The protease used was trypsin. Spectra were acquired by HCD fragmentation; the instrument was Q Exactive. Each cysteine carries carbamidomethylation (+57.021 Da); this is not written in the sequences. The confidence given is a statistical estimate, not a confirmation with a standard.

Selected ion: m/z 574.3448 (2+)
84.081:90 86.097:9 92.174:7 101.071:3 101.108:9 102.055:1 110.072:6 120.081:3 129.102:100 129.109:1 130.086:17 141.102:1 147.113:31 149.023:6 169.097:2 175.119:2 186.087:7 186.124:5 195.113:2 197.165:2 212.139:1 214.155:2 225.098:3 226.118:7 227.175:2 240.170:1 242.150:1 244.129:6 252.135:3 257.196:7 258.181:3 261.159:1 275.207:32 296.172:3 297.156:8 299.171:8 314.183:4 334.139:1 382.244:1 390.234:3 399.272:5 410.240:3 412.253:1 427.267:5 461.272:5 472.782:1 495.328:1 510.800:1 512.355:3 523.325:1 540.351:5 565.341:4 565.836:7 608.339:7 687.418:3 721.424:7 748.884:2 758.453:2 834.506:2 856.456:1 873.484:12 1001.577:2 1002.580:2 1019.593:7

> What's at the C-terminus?
Lysine (K)

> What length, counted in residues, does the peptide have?
Peptide length = 10 residues.

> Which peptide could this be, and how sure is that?
KGQILFADKK
Conf.: very high

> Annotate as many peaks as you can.
129.102,y1-18
84.081,imm(K-17)
275.207,y2
147.113,y1
130.086,y1-17
873.484,b8
101.108,a1
86.097,imm(L/I)
297.156,b3-17
299.171,internal-GQI
608.339,y5
721.424,y6
186.087,internal-GQ
257.196,y2-18
1019.593,y9
565.836,parent-17(2+)
244.129,internal-DK
540.351,b5
186.124,b2
399.272,a4
427.267,b4
461.272,y4
314.183,b3
565.341,parent-18(2+)
390.234,y3
687.418,b6
410.240,b4-17
120.081,imm(F)
296.172,b3-18
101.071,imm(Q)
258.181,y2-17
512.355,a5
214.155,internal-QI-28
169.097,b2-17
1002.580,b9 isotope
834.506,y7
758.453,b7
1001.577,b9
227.175,internal-IL
334.139,internal-FAD
261.159,internal-LF
412.253,internal-GQIL
472.782,y8-18(2+)
523.325,b5-17
242.150,internal-QI
856.456,b8-17

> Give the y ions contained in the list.
y1, y2, y3, y4, y5, y6, y7 and y9.

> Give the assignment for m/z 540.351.
The peak at m/z 540.351 is the ion b5, which here means the first 5 residues (KGQIL), charge 1+.